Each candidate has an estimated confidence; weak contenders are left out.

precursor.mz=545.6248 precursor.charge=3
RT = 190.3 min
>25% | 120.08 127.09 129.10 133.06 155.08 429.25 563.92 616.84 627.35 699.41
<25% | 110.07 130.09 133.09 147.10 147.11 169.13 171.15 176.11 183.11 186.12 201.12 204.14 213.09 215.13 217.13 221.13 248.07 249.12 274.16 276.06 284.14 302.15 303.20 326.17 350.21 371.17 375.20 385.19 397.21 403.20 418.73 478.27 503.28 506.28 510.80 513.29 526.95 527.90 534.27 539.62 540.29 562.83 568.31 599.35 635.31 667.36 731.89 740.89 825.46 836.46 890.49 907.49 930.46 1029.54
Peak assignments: 147.11 (y1); 204.14 (y2); 303.20 (y3); 503.28 (y5); 699.41 (y7); 350.21 (y7²⁺); 836.46 (y8); 418.73 (y8²⁺); 907.49 (y9); 510.80 (y10²⁺); 568.31 (y11²⁺); 616.84 (y12²⁺); 667.36 (y13²⁺); 740.89 (y14²⁺); 155.08 (b2); 302.15 (b3); 403.20 (b4); 129.10 (y1-H2O); 130.09 (y1-NH3); 186.12 (y2-H2O); 731.89 (y14-H2O²⁺); 284.14 (b3-H2O); 385.19 (b4-H2O); 127.09 (a2); 274.16 (a3); 375.20 (a4); 539.62 (p-H2O³⁺); 213.09 (int. PD); 221.13 (int. FT-CO); 249.12 (int. FT); 326.17 (int. PDL); 397.21 (int. PDLA); 534.27 (int. PDLAH); 110.07 (imm(H)); 120.08 (imm(F))
Rank 1: GPFTPDLAHPVAEVGK
Est. probability: 99%
Modified residues: none
Molecular formula: C75H115N19O22
Intensity explained: 70%
Cleavages seen: 12 of 15
Stretches of unproven order: G1-P2, P10-V11, A12-E13

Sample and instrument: Origin (species): Homo sapiens. Conditions of this sample: material: colorectal tissue, microdissected cells (FFPE); clinical group: adenoma. How were the ions fragmented? By HCD.